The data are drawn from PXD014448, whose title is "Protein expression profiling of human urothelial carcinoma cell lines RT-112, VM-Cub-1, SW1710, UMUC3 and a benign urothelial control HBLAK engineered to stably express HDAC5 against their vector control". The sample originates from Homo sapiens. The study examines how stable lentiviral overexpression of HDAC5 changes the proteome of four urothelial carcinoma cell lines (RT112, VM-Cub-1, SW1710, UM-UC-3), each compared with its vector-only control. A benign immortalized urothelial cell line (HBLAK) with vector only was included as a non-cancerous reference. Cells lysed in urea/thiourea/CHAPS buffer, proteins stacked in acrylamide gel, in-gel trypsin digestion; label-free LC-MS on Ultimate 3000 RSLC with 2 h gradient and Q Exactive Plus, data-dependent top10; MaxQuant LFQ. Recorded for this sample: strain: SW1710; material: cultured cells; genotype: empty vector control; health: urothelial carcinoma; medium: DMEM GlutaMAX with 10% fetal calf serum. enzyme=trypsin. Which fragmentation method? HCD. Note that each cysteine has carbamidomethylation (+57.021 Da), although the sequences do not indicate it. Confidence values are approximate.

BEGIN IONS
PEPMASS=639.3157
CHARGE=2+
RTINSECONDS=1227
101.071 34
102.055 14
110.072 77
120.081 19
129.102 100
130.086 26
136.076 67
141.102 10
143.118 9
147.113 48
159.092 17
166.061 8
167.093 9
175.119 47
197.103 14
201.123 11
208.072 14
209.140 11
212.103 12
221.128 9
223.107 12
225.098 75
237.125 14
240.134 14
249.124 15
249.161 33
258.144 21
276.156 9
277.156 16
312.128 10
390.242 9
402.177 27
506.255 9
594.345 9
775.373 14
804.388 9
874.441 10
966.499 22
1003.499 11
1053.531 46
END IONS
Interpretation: SHSSFQASLTGR (highly likely, 90%)
Modifications: none; Molecular formula: C53H84N18O19; Precursor mass error: +0.7 ppm; Share of listed intensity explained: 37%; Bond coverage: 3 of 11; Protein match: Transmembrane protein 214 (TMEM214, Q6NUQ4); Location: 503-514; Taxon: Homo sapiens
Explained peaks:
ion	m/z
Q immonium	101.07
H immonium	110.07
F immonium	120.08
y1+	175.12
a2+	197.10
b2+	225.10
b3+	312.13
y9+	966.50
y10+	1053.53